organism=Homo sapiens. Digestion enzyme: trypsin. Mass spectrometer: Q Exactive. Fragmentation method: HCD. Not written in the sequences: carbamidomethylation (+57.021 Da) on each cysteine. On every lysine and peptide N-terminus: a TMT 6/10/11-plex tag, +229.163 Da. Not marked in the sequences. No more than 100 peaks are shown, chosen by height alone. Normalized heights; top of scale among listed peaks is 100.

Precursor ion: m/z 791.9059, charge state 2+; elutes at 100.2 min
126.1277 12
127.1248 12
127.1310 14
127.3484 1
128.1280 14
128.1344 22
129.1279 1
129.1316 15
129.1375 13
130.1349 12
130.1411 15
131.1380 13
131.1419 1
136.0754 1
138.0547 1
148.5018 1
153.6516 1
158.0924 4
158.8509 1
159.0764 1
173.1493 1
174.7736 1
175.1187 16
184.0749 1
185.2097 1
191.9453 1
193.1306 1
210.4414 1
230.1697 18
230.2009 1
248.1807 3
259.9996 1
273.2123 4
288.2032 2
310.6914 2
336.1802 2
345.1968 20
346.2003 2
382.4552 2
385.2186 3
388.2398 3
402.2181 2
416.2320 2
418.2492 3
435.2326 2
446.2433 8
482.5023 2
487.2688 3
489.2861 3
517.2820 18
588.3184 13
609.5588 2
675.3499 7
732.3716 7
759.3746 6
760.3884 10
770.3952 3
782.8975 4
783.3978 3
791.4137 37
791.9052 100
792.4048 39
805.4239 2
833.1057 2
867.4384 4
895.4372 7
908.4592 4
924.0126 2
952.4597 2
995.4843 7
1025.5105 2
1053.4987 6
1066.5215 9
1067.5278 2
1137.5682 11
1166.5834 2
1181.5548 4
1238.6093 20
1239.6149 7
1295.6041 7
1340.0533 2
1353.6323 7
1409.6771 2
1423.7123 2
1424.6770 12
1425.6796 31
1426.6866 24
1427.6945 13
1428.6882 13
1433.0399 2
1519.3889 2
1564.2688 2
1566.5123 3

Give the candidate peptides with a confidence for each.
DTAASGYGTQNIR
Assignment confidence: firm, 99%

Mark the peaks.
126.1277 reporter, 127.1248 reporter, 127.1310 reporter, 128.1280 reporter, 128.1344 reporter, 129.1279 reporter, 129.1316 reporter, 129.1375 reporter, 130.1349 reporter, 130.1411 reporter, 131.1380 reporter, 131.1419 reporter, 136.0754 Imm-Y, 158.0924 y1-17, 159.0764 int AS, 175.1187 y1, 230.1697 cleaved tag, 288.2032 y2, 336.1802 y6-17^2+, 345.1968 b1, 346.2003 b1 isotope, 385.2186 y3-17, 418.2492 a2, 446.2433 b2, 489.2861 a3, 517.2820 b3, 588.3184 b4, 675.3499 b5, 732.3716 b6, 782.8975 prec-18^2+, 783.3978 prec-18^2+ isotope, 791.9052 prec^2+, 792.4048 prec^2+ isotope, 867.4384 a7, 895.4372 b7, 908.4592 y8, 952.4597 b8, 995.4843 y9, 1025.5105 a9, 1053.4987 b9, 1066.5215 y10, 1067.5278 y10 isotope, 1137.5682 y11, 1181.5548 b10, 1238.6093 y12, 1239.6149 y12 isotope, 1295.6041 b11

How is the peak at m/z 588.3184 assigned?
The signal at m/z 588.3184 is annotated b4: the first 4 residues (DTAA), charge 1+.

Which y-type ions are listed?
y1, y2, y8, y9, y10, y11 and y12.